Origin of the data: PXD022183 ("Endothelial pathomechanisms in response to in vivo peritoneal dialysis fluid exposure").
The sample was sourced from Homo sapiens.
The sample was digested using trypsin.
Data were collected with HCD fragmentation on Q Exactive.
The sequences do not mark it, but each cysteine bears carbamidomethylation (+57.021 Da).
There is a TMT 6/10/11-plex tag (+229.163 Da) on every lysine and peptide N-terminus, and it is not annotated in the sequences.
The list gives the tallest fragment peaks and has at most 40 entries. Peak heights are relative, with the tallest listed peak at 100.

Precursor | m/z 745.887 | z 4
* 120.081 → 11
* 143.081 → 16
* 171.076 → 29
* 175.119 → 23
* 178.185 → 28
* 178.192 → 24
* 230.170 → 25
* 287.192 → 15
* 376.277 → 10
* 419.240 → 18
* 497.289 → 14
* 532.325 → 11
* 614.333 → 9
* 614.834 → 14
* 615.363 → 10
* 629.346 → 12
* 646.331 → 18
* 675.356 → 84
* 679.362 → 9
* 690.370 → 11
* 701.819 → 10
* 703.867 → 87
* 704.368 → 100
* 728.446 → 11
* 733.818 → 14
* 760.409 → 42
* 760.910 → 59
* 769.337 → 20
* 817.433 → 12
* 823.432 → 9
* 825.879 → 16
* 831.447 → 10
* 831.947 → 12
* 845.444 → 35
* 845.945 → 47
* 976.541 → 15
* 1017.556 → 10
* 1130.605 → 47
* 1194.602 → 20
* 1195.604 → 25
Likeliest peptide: GPP[+15.9949]GRP[+15.9949]GLP[+15.9949]GADGLP[+15.9949]GPP[+15.9949]GTMLM[+15.9949]LPFR
Probability: 25%
Runners-up: GP[+15.9949]P[+15.9949]GRPGLP[+15.9949]GADGLP[+15.9949]GPP[+15.9949]GTMLM[+15.9949]LPFR 10%; none of these 65%
Precursor neutral mass: 2979.519 Da
Assigned peaks (best match):
mz,ion
175.119,y1
419.240,y3
532.325,y4
679.362,y5
1194.602,y10
646.331,y11(2+)
287.192,b1
497.289,b3
675.356,b12(2+)
703.867,b13(2+)
760.409,b14(2+)
845.444,b16(2+)
615.363,y5-CH4SO
728.446,y6-CH4SO
1017.556,y9-CH4SO
1130.605,y10-CH4SO
614.333,y11-CH4SO(2+)
976.541,b8-NH3
143.081,int P[+15.9949]G-CO
171.076,int P[+15.9949]G
120.081,immonium F
230.170,whole tag
704.368,b13(2+) iso1
760.910,b14(2+) iso1
845.945,b16(2+) iso1
1195.604,y10 iso1